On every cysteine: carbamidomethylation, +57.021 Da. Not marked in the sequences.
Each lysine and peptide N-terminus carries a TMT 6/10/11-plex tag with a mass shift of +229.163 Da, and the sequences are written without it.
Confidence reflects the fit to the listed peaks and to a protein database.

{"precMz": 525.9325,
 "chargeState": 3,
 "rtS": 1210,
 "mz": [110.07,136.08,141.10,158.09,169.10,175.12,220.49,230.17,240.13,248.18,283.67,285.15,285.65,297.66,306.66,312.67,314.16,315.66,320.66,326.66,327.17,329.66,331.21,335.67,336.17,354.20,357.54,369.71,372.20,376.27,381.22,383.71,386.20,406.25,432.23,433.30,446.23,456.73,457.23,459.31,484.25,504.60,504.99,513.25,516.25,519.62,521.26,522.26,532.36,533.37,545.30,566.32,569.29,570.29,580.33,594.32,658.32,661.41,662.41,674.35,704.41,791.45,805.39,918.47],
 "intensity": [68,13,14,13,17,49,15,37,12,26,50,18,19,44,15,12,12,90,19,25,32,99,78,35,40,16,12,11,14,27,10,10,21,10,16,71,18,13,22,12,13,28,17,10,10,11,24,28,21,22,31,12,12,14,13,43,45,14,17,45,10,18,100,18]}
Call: M(ox)GSHIMEVDGVR 0.99
Error: +0.6 ppm
Share of listed intensity explained: 44%
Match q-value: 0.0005
Protein: 1,4-alpha-glucan branching enzyme GlgB (glgB, A0A6M4X8Z9)
Observed mass: 1574.776 Da
Stretches of unproven order: M1-S3, G10-V11
What each peak is: [(110.07, "immonium H"), (158.09, "y1-NH3"), (175.12, "y1"), (230.17, "tag ion"), (320.66, "b4-H2O^2"), (329.66, "b4^2"), (331.21, "y3"), (386.20, "b5^2"), (446.23, "y4"), (504.60, "precursor-CH4SO^3"), (516.25, "b7^2"), (521.26, "b3"), (545.30, "y5"), (594.32, "b4-CH4SO"), (658.32, "b4"), (674.35, "y6"), (805.39, "y7"), (918.47, "y8")]

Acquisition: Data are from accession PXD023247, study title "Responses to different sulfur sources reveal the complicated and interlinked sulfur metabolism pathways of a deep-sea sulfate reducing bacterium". The sample was obtained from Oceanidesulfovibrio marinus. The sample: run type: fraction series; strain: CS1; material: cells. Protein cleavage by trypsin. Instrument used: Q Exactive Plus. Fragmentation used: HCD.